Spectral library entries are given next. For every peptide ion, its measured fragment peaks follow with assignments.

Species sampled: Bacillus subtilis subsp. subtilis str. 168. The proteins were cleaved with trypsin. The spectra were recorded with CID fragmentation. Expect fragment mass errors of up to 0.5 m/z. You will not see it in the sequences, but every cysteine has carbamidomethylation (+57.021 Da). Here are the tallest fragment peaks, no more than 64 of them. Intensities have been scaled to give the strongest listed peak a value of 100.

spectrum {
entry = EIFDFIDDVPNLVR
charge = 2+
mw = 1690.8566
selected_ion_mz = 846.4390
Peak m/z	height	Annotation
274.28	3	y2
487.21	6	b4-H2O
505.27	3	b4
539.32	2
581.51	2
598.45	100	y5
599.42	22	y5 isotope
606.30	2
607.37	2
624.42	3	a5
634.34	8	b5-H2O
635.44	2	b5-H2O isotope
652.27	10	b5 or y11^2
653.36	2
697.50	11	y6
698.53	4	y6 isotope
719.39	2
725.42	6	y12^2
726.07	2
737.30	2
747.43	8	b6-H2O
748.49	2	b6-H2O isotope
764.65	3
765.47	15	b6
766.58	3	b6 isotope
811.92	2
812.56	11	y7
813.67	4	y7 isotope
828.63	4
829.55	2
852.53	1
880.45	3	b7
927.59	46	y8
928.56	16	y8 isotope
947.53	1
977.62	4	b8-H2O
978.69	2	b8-H2O isotope
979.61	2
981.58	5
982.67	2
995.61	8	b8
996.68	2	b8 isotope
1040.66	21	y9
1041.76	10	y9 isotope
1049.47	2
1066.69	3	a9
1067.64	2
1076.48	8	b9-H2O
1077.54	4	b9-H2O isotope
1094.53	39	b9
1095.65	18	b9 isotope
1187.77	7	y10
1188.74	3	y10 isotope
1302.89	5	y11
1303.91	3	y11 isotope
1400.78	2	b12-H2O
1418.79	3	b12
1419.83	2	b12 isotope
1449.97	4
1450.86	2
1499.90	2	b13-H2O
1501.00	2	b13-H2O isotope
1517.89	4	b13
1518.84	3	b13 isotope
}
How sure: firm, 99%

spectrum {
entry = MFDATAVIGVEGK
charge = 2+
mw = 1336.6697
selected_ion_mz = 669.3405
Peak m/z	height	Annotation
251.21	10	a2
279.19	5	b2
304.18	5
315.24	4	y3-H2O
333.20	7	y3
381.26	10
394.27	8	b3
417.28	4
432.30	5	y4
435.23	6
452.36	5
463.43	10
465.18	6	b4
480.34	21
486.36	3
489.35	38	y5
490.31	8	y5 isotope
504.31	5
538.23	4	a5
548.11	10
566.33	6	b5
584.85	21
591.14	13
597.48	5
602.44	24	y6
603.58	8	y6 isotope
619.24	7	b6-H2O
620.42	7
624.75	4
637.39	9	b6
638.54	4	b6 isotope
647.41	14
651.48	13
652.50	6
660.61	51	precursor-H2O^2
701.56	22	y7
702.54	8	y7 isotope
718.51	5	b7-H2O
736.29	16	b7
737.44	5	b7 isotope
772.55	27	y8
773.55	11	y8 isotope
831.44	7	b8-H2O
832.52	3	b8-H2O isotope
849.47	21	b8
850.62	5	b8 isotope
855.53	4	y9-H2O
859.53	100
873.58	26	y9
874.58	10	y9 isotope
880.88	4
886.92	7
889.90	5
906.64	5	b9
944.63	11	y10
945.63	4	y10 isotope
958.64	12
1005.68	8	b10
1035.68	4
1059.64	34	y11
1060.68	13	y11 isotope
1071.70	12
1168.72	7
1206.75	4	y12
}
How sure: firm, 99%